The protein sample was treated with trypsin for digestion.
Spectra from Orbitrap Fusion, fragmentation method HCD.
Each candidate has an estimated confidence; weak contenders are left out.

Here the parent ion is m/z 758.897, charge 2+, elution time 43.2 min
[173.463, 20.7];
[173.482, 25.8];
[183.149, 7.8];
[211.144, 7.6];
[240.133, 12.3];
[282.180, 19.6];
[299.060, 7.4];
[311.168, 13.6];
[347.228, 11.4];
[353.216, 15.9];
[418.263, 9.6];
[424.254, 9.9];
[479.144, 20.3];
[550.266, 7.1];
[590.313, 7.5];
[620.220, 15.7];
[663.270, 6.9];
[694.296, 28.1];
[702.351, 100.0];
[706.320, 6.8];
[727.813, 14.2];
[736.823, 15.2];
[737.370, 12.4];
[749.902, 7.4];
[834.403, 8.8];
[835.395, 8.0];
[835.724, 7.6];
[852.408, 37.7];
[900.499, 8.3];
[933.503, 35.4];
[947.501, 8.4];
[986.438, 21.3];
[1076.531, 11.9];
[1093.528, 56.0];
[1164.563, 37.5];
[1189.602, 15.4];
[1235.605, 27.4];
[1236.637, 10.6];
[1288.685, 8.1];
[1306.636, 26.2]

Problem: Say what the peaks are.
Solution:
347.228 → y3+ +TVK
418.263 → y4+ +A
933.503 → y9+
1093.528 → y10+ +C(cam)
1164.563 → y11+ +A
1235.605 → y12+ +A
1306.636 → y13+ +A
702.351 → y14++ +P
211.144 → b2+ +LP
282.180 → b3+ +A
353.216 → b4+ +A
424.254 → b5+ +A
986.438 → b10+
183.149 → a2+
240.133 → PAA internal
311.168 → PAAA internal

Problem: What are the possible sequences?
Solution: LPAAAC(cam)GDMVLATVK (0.99)

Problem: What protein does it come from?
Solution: 60S ribosomal protein L23 (rpl23a, B6JXG0), residues 51 to 65.

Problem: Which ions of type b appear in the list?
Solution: b2, b3, b4, b5 and b10.